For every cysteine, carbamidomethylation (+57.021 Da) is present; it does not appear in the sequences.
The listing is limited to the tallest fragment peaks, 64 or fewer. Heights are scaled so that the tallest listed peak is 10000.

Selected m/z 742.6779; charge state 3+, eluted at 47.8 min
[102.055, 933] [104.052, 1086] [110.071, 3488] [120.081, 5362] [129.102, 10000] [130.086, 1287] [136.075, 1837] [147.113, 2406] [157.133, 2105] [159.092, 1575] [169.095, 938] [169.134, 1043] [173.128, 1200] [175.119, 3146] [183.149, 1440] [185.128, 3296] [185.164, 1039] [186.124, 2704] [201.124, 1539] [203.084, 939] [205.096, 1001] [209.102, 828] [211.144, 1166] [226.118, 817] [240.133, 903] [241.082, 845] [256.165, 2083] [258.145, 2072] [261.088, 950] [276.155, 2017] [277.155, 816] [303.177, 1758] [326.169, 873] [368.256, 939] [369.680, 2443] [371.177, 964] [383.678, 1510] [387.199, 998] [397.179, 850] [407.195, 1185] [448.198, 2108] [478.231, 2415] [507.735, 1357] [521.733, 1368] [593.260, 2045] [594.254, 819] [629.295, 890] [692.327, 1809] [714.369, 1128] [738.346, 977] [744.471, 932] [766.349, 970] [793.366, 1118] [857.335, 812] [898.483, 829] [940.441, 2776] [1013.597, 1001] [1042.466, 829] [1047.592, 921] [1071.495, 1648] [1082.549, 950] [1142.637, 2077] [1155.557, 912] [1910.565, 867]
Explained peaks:
* 147.113 = y1 +K
* 276.155 = y2 +E
* 407.195 = y3 +M
* 478.231 = y4 +A
* 593.260 = y5 +D
* 692.327 = y6 +V
* 793.366 = y7 +T
* 940.441 = y8 +F
* 1071.495 = y9 +M
* 186.124 = b2 +GK
* 629.295 = b6
* 766.349 = b7 +H
* 383.678 = b7++
* 448.198 = b8++ +E
* 1042.466 = b9 +F
* 521.733 = b9++
* 1155.557 = b10 +L
* 129.102 = y1-H2O
* 130.086 = y1-NH3
* 258.145 = y2-H2O
* 169.095 = b2-NH3
* 173.128 = internal-TV-CO
* 201.124 = internal-TV
* 203.084 = internal-AM
* 209.102 = internal-AH
* 261.088 = internal-ME
* 102.055 = immonium E
* 104.052 = immonium M
* 110.071 = immonium H
* 120.081 = immonium F
Possible peptides:
- GKQEDAHEFLMFTVDAMEK (prob. 0.99)
Modifications: none; Precursor error: -0.6 ppm

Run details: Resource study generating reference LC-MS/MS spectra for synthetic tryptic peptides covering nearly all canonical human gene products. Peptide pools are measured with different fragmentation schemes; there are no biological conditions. Recorded for this sample: run type: standard. MS2 fragmentation method: HCD. No biological sample was used; the peptides were synthesised.